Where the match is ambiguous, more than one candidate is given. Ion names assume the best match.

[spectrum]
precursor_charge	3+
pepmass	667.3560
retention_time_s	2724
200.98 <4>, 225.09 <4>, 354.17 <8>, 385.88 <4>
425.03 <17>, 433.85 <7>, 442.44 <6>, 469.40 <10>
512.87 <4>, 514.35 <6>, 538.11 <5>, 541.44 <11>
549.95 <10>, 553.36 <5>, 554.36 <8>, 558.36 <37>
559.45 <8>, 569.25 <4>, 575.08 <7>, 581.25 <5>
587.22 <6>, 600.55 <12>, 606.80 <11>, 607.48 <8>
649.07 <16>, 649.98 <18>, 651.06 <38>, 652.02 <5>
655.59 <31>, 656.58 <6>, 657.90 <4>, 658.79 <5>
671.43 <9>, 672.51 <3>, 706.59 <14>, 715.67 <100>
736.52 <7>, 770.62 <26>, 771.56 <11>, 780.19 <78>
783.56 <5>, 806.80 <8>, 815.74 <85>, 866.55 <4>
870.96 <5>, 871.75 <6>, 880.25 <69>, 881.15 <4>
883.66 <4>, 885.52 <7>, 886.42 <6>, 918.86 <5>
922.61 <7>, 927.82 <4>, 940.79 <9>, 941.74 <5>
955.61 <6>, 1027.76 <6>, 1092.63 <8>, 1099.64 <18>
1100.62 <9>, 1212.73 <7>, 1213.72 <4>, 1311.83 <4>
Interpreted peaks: 558.36 y5+, 671.43 y6+ +L, 385.88 y7++ +V, 883.66 y8+ +I, 940.79 y9+ +G, 1027.76 y10+ +S, 549.95 y11++ +A, 600.55 y12++ +T, 651.06 y13++ +T, 715.67 y14++ +E, 780.19 y15++ +E, 815.74 y16++ +A, 880.25 y17++ +E, 866.55 y8-NH3+, 922.61 y9-H2O+, 706.59 y14-H2O++, 354.17 b3-NH3+, 553.36 b5-H2O+, 554.36 b5-NH3+, 885.52 b8-NH3+, 955.61 b9-H2O+, 1099.64 b11-H2O+, 1212.73 b12-H2O+, 606.80 b12-H2O++, 770.62 y7+ or b15++, 672.51 y6+ isotope, 941.74 y9+ isotope, 1100.62 b11-H2O+ isotope, 1213.72 b12-H2O+ isotope
Shortlist:
1. QLEAEETTASGIVLPGKEK (prob. 99%)
PTMs: none; Chemical formula: C86H146N22O32; Precursor mass error: -0.6 ppm; Cleavages seen: 13 of 18; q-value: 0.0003; Source protein: Co-chaperonin GroES (groES, A0A1M5YVV0)

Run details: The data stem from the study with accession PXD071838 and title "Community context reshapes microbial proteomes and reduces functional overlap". The peptides come from proteins digested with trypsin. Fragmentation | CID. Low-resolution MS/MS; allow 0.5 m/z on fragment masses.